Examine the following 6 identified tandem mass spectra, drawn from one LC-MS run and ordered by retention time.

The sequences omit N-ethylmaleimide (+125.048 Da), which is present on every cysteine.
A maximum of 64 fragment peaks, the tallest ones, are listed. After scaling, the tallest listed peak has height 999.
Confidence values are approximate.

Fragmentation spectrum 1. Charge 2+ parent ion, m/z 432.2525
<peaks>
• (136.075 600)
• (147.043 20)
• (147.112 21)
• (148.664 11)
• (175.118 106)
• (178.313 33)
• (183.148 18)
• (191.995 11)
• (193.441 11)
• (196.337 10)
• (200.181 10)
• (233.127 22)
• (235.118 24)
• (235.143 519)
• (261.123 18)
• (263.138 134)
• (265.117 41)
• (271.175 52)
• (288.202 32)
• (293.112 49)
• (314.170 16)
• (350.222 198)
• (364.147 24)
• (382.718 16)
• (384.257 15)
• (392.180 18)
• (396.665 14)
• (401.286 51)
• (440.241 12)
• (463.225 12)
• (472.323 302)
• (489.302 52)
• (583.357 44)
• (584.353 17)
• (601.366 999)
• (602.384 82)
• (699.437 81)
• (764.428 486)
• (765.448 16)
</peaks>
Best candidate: VYEAIIR [0.99]
Neutral mass: 862.490 Da
Peak assignments:
<peaks>
• (136.075 600) Y immonium
• (147.043 20) ?
• (147.112 21) ?
• (148.664 11) ?
• (175.118 106) y1
• (178.313 33) ?
• (183.148 18) ?
• (191.995 11) ?
• (193.441 11) ?
• (196.337 10) ?
• (200.181 10) ?
• (233.127 22) ?
• (235.118 24) ?
• (235.143 519) a2
• (261.123 18) ?
• (263.138 134) b2
• (265.117 41) internal YE-CO
• (271.175 52) y2-NH3
• (288.202 32) y2
• (293.112 49) internal YE
• (314.170 16) internal EAI
• (350.222 198) ?
• (364.147 24) internal YEA
• (382.718 16) y6²⁺
• (384.257 15) y3-NH3
• (392.180 18) b3
• (396.665 14) ?
• (401.286 51) y3
• (440.241 12) ?
• (463.225 12) ?
• (472.323 302) y4
• (489.302 52) ?
• (583.357 44) y5-H2O
• (584.353 17) ?
• (601.366 999) y5
• (602.384 82) ?
• (699.437 81) ?
• (764.428 486) y6
• (765.448 16) ?
</peaks>

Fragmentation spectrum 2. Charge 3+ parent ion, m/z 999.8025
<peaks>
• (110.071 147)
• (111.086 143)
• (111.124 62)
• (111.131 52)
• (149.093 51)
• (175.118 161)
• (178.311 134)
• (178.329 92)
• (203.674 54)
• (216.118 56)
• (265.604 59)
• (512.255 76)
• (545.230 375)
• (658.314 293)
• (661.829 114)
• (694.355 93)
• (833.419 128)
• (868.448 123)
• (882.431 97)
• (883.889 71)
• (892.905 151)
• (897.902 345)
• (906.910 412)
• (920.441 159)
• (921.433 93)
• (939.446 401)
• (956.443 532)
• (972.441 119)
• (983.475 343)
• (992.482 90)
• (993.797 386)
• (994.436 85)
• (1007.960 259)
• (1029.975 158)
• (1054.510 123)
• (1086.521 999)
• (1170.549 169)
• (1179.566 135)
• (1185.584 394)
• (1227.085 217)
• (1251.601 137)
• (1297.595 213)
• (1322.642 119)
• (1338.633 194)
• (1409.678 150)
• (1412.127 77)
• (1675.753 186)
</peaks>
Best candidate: RGESDIPIDAGGEQYSHVFGSTATAFER [0.99]
Neutral mass: 2996.386 Da
Peak assignments:
<peaks>
• (110.071 147) H immonium
• (111.086 143) ?
• (111.124 62) ?
• (111.131 52) ?
• (149.093 51) ?
• (175.118 161) y1
• (178.311 134) ?
• (178.329 92) ?
• (203.674 54) ?
• (216.118 56) ?
• (265.604 59) ?
• (512.255 76) ?
• (545.230 375) b5
• (658.314 293) b6
• (661.829 114) y12²⁺
• (694.355 93) y6
• (833.419 128) ?
• (868.448 123) b8
• (882.431 97) y8
• (883.889 71) ?
• (892.905 151) ?
• (897.902 345) b17-H2O²⁺
• (906.910 412) b17²⁺
• (920.441 159) ?
• (921.433 93) y9-H2O
• (939.446 401) y9
• (956.443 532) b18²⁺
• (972.441 119) y18²⁺
• (983.475 343) b9
• (992.482 90) ?
• (993.797 386) prec-H2O³⁺
• (994.436 85) ?
• (1007.960 259) y19²⁺
• (1029.975 158) b19²⁺
• (1054.510 123) b10
• (1086.521 999) y10
• (1170.549 169) y22²⁺
• (1179.566 135) ?
• (1185.584 394) y11
• (1227.085 217) y23²⁺
• (1251.601 137) ?
• (1297.595 213) b13
• (1322.642 119) y12
• (1338.633 194) ?
• (1409.678 150) y13
• (1412.127 77) b27²⁺
• (1675.753 186) b16
</peaks>

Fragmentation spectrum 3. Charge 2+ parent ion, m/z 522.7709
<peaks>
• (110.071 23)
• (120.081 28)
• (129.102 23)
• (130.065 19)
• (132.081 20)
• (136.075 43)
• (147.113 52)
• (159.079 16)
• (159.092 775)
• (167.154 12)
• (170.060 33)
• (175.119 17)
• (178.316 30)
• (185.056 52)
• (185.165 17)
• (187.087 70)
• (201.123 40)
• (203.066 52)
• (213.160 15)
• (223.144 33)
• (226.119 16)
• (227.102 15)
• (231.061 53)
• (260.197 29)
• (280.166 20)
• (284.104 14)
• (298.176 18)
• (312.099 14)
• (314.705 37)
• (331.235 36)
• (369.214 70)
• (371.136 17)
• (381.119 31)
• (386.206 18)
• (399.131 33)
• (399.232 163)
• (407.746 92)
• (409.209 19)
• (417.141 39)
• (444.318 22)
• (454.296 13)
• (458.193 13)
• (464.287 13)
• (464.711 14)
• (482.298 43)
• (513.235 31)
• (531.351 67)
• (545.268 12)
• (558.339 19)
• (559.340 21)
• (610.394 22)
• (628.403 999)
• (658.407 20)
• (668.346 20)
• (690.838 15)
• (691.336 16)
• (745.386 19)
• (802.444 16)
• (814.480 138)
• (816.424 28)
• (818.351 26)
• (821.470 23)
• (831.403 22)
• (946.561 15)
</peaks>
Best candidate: DDWPSIALK [0.99]
Neutral mass: 1043.527 Da
Peak assignments:
<peaks>
• (110.071 23) ?
• (120.081 28) ?
• (129.102 23) y1-H2O
• (130.065 19) ?
• (132.081 20) ?
• (136.075 43) ?
• (147.113 52) y1
• (159.079 16) ?
• (159.092 775) W immonium
• (167.154 12) ?
• (170.060 33) ?
• (175.119 17) ?
• (178.316 30) ?
• (185.056 52) ?
• (185.165 17) ?
• (187.087 70) ?
• (201.123 40) internal SI
• (203.066 52) a2
• (213.160 15) ?
• (223.144 33) ?
• (226.119 16) ?
• (227.102 15) ?
• (231.061 53) b2
• (260.197 29) y2
• (280.166 20) internal PSI-H2O
• (284.104 14) ?
• (298.176 18) internal PSI
• (312.099 14) ?
• (314.705 37) y6²⁺
• (331.235 36) y3
• (369.214 70) internal PSIA
• (371.136 17) ?
• (381.119 31) ?
• (386.206 18) ?
• (399.131 33) b3-H2O
• (399.232 163) y7-NH3²⁺
• (407.746 92) y7²⁺
• (409.209 19) ?
• (417.141 39) b3
• (444.318 22) y4
• (454.296 13) ?
• (458.193 13) ?
• (464.287 13) ?
• (464.711 14) ?
• (482.298 43) internal PSIAL
• (513.235 31) ?
• (531.351 67) y5
• (545.268 12) ?
• (558.339 19) ?
• (559.340 21) ?
• (610.394 22) y6-H2O
• (628.403 999) y6
• (658.407 20) ?
• (668.346 20) ?
• (690.838 15) ?
• (691.336 16) ?
• (745.386 19) ?
• (802.444 16) ?
• (814.480 138) y7
• (816.424 28) ?
• (818.351 26) ?
• (821.470 23) ?
• (831.403 22) ?
• (946.561 15) ?
</peaks>

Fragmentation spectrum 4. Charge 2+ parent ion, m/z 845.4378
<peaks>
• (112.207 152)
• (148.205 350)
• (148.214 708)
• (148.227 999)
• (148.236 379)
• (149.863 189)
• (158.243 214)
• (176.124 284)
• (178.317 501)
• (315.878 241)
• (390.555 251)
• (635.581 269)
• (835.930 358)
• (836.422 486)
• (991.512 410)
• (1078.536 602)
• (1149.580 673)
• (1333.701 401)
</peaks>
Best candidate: QLDALASGYFAQLHR [0.90]
Neutral mass: 1688.861 Da
Peak assignments:
<peaks>
• (112.207 152) ?
• (148.205 350) ?
• (148.214 708) ?
• (148.227 999) ?
• (148.236 379) ?
• (149.863 189) ?
• (158.243 214) ?
• (176.124 284) ?
• (178.317 501) ?
• (315.878 241) ?
• (390.555 251) ?
• (635.581 269) ?
• (835.930 358) ?
• (836.422 486) prec-H2O²⁺
• (991.512 410) y8
• (1078.536 602) y9
• (1149.580 673) y10
• (1333.701 401) y12
</peaks>

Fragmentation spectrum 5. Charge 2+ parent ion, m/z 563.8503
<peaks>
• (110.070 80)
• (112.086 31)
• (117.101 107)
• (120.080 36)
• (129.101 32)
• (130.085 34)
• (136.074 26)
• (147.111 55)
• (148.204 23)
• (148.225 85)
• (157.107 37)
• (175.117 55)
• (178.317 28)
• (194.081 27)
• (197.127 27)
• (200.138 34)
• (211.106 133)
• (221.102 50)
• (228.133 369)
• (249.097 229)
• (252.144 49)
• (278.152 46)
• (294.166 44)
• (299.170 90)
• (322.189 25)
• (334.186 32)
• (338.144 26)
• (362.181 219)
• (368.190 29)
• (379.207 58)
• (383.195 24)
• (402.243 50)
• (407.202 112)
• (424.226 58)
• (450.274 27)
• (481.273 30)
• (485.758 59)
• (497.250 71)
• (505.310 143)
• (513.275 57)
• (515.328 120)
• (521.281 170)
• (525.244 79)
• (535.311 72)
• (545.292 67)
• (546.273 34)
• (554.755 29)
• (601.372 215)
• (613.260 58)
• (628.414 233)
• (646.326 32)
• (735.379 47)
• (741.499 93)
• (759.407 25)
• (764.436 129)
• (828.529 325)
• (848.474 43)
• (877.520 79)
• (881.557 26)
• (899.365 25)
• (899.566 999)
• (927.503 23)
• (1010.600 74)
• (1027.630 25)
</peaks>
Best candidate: VQASILLNLR [0.99]
Neutral mass: 1125.686 Da
Peak assignments:
<peaks>
• (110.070 80) ?
• (112.086 31) R-NH3 immonium
• (117.101 107) ?
• (120.080 36) ?
• (129.101 32) ?
• (130.085 34) ?
• (136.074 26) ?
• (147.111 55) ?
• (148.204 23) ?
• (148.225 85) ?
• (157.107 37) y1-H2O
• (175.117 55) y1
• (178.317 28) ?
• (194.081 27) ?
• (197.127 27) ?
• (200.138 34) a2
• (211.106 133) b2-NH3
• (221.102 50) ?
• (228.133 369) b2
• (249.097 229) ?
• (252.144 49) ?
• (278.152 46) ?
• (294.166 44) ?
• (299.170 90) b3
• (322.189 25) ?
• (334.186 32) ?
• (338.144 26) ?
• (362.181 219) ?
• (368.190 29) b4-H2O
• (379.207 58) ?
• (383.195 24) ?
• (402.243 50) y3
• (407.202 112) ?
• (424.226 58) ?
• (450.274 27) ?
• (481.273 30) b5-H2O
• (485.758 59) ?
• (497.250 71) ?
• (505.310 143) y9-H2O²⁺
• (513.275 57) ?
• (515.328 120) y4
• (521.281 170) ?
• (525.244 79) ?
• (535.311 72) ?
• (545.292 67) ?
• (546.273 34) ?
• (554.755 29) ?
• (601.372 215) ?
• (613.260 58) ?
• (628.414 233) y5
• (646.326 32) ?
• (735.379 47) ?
• (741.499 93) y6
• (759.407 25) ?
• (764.436 129) ?
• (828.529 325) y7
• (848.474 43) ?
• (877.520 79) ?
• (881.557 26) y8-H2O
• (899.365 25) ?
• (899.566 999) y8
• (927.503 23) ?
• (1010.600 74) y9-NH3
• (1027.630 25) y9
</peaks>

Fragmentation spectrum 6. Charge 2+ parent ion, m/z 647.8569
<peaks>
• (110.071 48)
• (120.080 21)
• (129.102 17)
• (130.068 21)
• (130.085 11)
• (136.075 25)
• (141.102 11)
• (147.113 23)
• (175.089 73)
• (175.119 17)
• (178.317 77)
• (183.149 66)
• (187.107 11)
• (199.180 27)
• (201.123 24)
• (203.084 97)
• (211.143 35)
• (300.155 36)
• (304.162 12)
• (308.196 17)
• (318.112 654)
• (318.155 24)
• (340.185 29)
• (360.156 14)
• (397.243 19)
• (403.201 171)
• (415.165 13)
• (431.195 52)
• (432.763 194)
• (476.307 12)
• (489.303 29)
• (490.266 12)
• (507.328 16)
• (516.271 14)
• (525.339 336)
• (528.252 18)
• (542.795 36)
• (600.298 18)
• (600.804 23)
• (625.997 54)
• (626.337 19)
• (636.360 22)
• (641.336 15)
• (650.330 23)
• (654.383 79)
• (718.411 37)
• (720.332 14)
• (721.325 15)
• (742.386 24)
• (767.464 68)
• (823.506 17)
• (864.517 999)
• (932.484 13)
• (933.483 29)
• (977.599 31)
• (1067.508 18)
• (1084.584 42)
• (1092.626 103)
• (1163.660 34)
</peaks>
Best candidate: MADLPIEPPLAK [0.99]
Neutral mass: 1293.699 Da
Peak assignments:
<peaks>
• (110.071 48) ?
• (120.080 21) ?
• (129.102 17) y1-H2O
• (130.068 21) ?
• (130.085 11) y1-NH3
• (136.075 25) ?
• (141.102 11) ?
• (147.113 23) y1
• (175.089 73) a2
• (175.119 17) ?
• (178.317 77) ?
• (183.149 66) internal LP-CO
• (187.107 11) ?
• (199.180 27) ?
• (201.123 24) y2-NH3
• (203.084 97) b2
• (211.143 35) internal LP
• (300.155 36) internal ADL
• (304.162 12) ?
• (308.196 17) internal PPL
• (318.112 654) b3
• (318.155 24) ?
• (340.185 29) internal PIE
• (360.156 14) ?
• (397.243 19) ?
• (403.201 171) a4
• (415.165 13) ?
• (431.195 52) b4
• (432.763 194) y8²⁺
• (476.307 12) ?
• (489.303 29) y9²⁺
• (490.266 12) ?
• (507.328 16) ?
• (516.271 14) ?
• (525.339 336) y5
• (528.252 18) b5
• (542.795 36) ?
• (600.298 18) ?
• (600.804 23) ?
• (625.997 54) ?
• (626.337 19) ?
• (636.360 22) ?
• (641.336 15) b6
• (650.330 23) ?
• (654.383 79) y6
• (718.411 37) ?
• (720.332 14) ?
• (721.325 15) ?
• (742.386 24) ?
• (767.464 68) y7
• (823.506 17) ?
• (864.517 999) y8
• (932.484 13) ?
• (933.483 29) ?
• (977.599 31) y9
• (1067.508 18) ?
• (1084.584 42) ?
• (1092.626 103) y10
• (1163.660 34) y11
</peaks>

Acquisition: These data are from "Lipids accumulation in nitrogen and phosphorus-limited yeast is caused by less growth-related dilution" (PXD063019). The study covers Yarrowia lipolytica and Rhodotorula toruloides. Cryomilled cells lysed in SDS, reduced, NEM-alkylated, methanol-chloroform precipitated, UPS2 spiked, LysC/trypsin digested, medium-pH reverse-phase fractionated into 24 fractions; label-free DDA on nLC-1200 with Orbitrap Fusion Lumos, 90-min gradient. Experimental condition: strain: IFO0880; material: cells; method: label-free data-dependent acquisition, Orbitrap Fusion Lumos. Enzyme used for proteolysis: trypsin. The spectra were recorded with HCD fragmentation.